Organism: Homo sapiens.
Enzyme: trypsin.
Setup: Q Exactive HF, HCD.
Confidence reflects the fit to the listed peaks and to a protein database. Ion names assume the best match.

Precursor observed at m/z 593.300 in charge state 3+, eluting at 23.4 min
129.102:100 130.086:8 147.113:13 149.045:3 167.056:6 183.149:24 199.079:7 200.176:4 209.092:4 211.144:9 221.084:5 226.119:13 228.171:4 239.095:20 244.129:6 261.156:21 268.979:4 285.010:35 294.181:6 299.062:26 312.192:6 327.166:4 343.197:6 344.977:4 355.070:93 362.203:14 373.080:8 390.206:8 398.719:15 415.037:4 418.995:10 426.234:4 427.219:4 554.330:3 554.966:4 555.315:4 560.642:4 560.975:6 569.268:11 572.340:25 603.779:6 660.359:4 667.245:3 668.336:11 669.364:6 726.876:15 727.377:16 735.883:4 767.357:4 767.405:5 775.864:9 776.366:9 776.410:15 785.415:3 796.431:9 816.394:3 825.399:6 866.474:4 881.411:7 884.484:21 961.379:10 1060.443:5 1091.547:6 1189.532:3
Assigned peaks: 129.102 -> y1-H2O, 130.086 -> y1-NH3, 147.113 -> y1, 200.176 -> a2, 211.144 -> b2-NH3, 228.171 -> b2, 244.129 -> y2-NH3, 261.156 -> y2, 294.181 -> internal-TPL-H2O, 312.192 -> internal-TPL, 343.197 -> b3, 362.203 -> y3, 398.719 -> b7-H3PO4^2, 426.234 -> internal-PLTN, 554.330 -> y5-H2O, 555.315 -> y5-NH3, 560.642 -> p-H3PO4^3, 560.975 -> p-H3PO4^3 iso1, 572.340 -> y5, 603.779 -> b11^2, 669.364 -> y13-H3PO4^2, 726.876 -> y14-H3PO4^2, 727.377 -> y14-H3PO4^2 iso1, 767.357 -> y14-NH3^2, 767.405 -> b15-H3PO4^2, 775.864 -> y14^2, 776.366 -> y14^2 iso1, 776.410 -> y15-H3PO4^2, 796.431 -> b7-H3PO4, 816.394 -> b15^2, 825.399 -> y15^2, 866.474 -> y9-H2O, 884.484 -> y9, 1189.532 -> b11-NH3
Ranking:
  KVDVERS[+79.9663]PGGTPLTNK, confident
Calculated monoisotopic mass: 1776.8771 Da
Matched intensity: 52%
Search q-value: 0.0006
Order taken from the database: V4-S7, P8-T11, P12-L13